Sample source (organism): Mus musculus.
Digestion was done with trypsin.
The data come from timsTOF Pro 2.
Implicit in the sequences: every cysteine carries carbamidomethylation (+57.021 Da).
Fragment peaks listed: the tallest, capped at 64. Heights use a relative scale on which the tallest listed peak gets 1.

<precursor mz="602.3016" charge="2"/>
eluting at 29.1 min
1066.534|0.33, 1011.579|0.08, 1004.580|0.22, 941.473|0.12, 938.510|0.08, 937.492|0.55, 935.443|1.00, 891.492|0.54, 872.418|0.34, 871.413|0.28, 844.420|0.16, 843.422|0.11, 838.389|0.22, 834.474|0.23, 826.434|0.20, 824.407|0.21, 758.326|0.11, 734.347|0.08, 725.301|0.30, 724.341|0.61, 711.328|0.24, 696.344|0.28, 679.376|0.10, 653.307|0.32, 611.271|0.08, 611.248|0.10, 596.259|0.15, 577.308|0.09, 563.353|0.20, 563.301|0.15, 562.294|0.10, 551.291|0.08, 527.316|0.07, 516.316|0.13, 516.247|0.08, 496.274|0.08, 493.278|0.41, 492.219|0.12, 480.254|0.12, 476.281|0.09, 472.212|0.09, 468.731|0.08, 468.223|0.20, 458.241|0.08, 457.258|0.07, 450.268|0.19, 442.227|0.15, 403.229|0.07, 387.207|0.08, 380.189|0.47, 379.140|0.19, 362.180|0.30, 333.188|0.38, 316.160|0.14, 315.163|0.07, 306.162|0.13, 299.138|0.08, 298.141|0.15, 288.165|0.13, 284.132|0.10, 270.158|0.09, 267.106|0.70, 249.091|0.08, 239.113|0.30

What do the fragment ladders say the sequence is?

The neutral mass is 1202.589 Da for the 2+ precursor at m/z 602.3016.

In the y series, reading runs from the C-terminus and begins at water plus a proton (19.018):
y2 333.188: +314.170 = a gap, perhaps K + W
y3 480.254: +147.066 = F
y4 551.291: +71.037 = A
y5 711.328: +160.037 = C(+57.02)
y6 824.407: +113.079 = L/I
y7 937.492: +113.085 = L/I
y8 1066.534: +129.042 = E
Spacing between the final y ion and MH+: 137.06 = H

The b ions, taken from the N-terminus, build up from a proton (1.007):
b2 267.106: +266.099 = a gap, perhaps E + H
b3 380.189: +113.083 = L/I
b4 493.278: +113.089 = L/I
b5 653.307: +160.029 = C(+57.02)
b6 724.341: +71.034 = A
b7 871.413: +147.072 = F
MH+ minus water minus the last b ion: 314.17 = a gap, perhaps K + W

Result: HELLCAF[314.170], incomplete where a mass is shown. Mass does not tell L from I, so L stands for either.

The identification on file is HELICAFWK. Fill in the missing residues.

WK weighs 314.174, for the gap of 314.170.
The peptide's calculated mass is 1202.591 Da.

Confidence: 0.99
Marked peaks: 239.113 = a2, 267.106 = b2, 316.160 = y2-NH3, 333.188 = y2, 362.180 = b3-H2O, 379.140 = internal-CAF, 380.189 = b3, 387.207 = internal-LIC, 458.241 = internal-LICA, 480.254 = y3, 493.278 = b4, 516.247 = internal-ELIC, 551.291 = y4, 653.307 = b5, 696.344 = a6, 711.328 = y5, 724.341 = b6, 824.407 = y6, 871.413 = b7, 937.492 = y7, 1066.534 = y8